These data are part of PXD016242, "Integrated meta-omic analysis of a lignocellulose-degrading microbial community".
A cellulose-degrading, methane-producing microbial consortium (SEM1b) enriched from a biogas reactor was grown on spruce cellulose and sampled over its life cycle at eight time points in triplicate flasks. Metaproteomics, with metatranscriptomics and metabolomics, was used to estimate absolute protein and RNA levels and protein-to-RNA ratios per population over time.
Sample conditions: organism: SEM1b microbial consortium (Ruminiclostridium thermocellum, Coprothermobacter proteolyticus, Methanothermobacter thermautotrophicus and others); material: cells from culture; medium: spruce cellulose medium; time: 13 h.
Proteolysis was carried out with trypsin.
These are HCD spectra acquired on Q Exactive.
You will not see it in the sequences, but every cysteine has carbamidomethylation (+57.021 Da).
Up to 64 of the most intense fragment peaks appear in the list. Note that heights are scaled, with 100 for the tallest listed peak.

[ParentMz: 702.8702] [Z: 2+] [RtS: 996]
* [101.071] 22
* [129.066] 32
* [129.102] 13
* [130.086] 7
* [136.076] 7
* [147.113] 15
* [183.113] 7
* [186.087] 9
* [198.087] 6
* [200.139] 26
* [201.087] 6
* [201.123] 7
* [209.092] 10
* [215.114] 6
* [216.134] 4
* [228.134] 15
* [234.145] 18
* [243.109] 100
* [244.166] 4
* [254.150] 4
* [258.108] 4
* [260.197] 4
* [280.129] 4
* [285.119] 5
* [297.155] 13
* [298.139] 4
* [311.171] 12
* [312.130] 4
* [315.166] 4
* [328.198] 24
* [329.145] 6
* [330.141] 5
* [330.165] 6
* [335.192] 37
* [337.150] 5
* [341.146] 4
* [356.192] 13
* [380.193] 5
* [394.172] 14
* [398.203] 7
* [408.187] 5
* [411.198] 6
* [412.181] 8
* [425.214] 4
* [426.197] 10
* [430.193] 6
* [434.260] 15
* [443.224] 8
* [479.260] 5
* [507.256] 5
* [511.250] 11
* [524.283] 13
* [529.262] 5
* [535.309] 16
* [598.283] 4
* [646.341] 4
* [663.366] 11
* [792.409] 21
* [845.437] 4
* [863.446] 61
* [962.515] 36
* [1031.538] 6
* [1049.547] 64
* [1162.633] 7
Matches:
- GANLSVAEQTVTSK: 99%
Mods: none
Precursor mass error: +0.2 ppm
Measured neutral mass: 1403.726 Da
Ions assigned: 147.113: y1+; 234.145: y2+; 335.192: y3+; 434.260: y4+; 535.309: y5+; 663.366: y6+; 792.409: y7+; 863.446: y8+; 962.515: y9+; 1049.547: y10+; 1162.633: y11+; 129.066: b2+; 243.109: b3+; 356.192: b4+; 443.224: b5+; 129.102: y1-H2O+; 130.086: y1-NH3+; 216.134: y2-H2O+; 646.341: y6-NH3+; 845.437: y8-H2O+; 1031.538: y10-H2O+; 425.214: b5-H2O+; 426.197: b5-NH3+; 524.283: b6-H2O+; 101.071: a2+; 215.114: a3+; 328.198: a4+; 183.113: internal LS-H2O; 186.087: internal AN; 200.139: internal NL-CO; 201.087: internal AE; 201.123: internal LS; 228.134: internal NL; 258.108: internal EQ; 297.155: internal NLS-H2O; 315.166: internal NLS; 329.145: internal AEQ; 430.193: internal AEQT